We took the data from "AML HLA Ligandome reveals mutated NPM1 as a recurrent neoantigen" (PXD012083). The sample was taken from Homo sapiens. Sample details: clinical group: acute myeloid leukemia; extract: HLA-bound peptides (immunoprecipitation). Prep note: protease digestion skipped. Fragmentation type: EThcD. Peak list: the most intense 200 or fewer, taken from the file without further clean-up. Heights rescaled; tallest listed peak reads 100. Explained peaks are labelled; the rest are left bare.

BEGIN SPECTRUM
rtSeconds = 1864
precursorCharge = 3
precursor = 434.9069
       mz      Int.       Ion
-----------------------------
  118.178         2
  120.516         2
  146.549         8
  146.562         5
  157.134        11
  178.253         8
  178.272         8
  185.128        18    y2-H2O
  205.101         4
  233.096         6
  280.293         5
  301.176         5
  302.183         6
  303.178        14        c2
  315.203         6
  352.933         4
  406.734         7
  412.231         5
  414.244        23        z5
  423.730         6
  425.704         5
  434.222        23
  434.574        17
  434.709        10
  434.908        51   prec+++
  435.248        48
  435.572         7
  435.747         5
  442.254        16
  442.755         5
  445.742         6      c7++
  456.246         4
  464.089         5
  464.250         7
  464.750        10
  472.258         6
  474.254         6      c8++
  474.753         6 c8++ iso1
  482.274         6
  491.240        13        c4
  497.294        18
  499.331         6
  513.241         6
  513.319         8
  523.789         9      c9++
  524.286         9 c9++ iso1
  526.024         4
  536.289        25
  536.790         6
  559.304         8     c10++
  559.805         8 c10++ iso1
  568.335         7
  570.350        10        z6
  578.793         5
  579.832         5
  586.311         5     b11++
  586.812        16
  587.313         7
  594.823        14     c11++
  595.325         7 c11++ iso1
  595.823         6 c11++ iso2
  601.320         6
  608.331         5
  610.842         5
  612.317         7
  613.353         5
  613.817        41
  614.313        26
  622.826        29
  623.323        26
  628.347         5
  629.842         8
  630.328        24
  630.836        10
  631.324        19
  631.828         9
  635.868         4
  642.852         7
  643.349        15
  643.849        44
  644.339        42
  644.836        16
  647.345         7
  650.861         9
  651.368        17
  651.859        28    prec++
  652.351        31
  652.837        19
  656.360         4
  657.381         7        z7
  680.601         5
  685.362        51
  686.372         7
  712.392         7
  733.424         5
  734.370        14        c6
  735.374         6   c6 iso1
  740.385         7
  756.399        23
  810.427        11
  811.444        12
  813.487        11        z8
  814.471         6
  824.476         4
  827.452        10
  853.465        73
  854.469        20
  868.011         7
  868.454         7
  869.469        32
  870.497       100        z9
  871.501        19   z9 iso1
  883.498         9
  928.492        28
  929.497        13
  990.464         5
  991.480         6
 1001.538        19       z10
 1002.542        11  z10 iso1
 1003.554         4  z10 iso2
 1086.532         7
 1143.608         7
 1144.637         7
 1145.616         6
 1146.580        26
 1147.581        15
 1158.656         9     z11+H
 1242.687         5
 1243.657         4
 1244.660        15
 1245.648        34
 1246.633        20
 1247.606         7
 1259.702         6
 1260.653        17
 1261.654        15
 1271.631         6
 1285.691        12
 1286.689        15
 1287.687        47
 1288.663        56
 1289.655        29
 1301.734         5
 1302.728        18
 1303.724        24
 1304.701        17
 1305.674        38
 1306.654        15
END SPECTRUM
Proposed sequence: ERMGRSRGVAAL
Probability correct: 99%
Lower-ranked matches: nothing close
Mods: none; Molecular formula: C52H95N21O16S; Theoretical neutral mass: 1301.6986 Da; Mass error: +0.2 ppm; Intensity explained: 21%; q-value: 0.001; Observed mass: 1301.699 Da; Order not fixed by the main ion series: E1-R2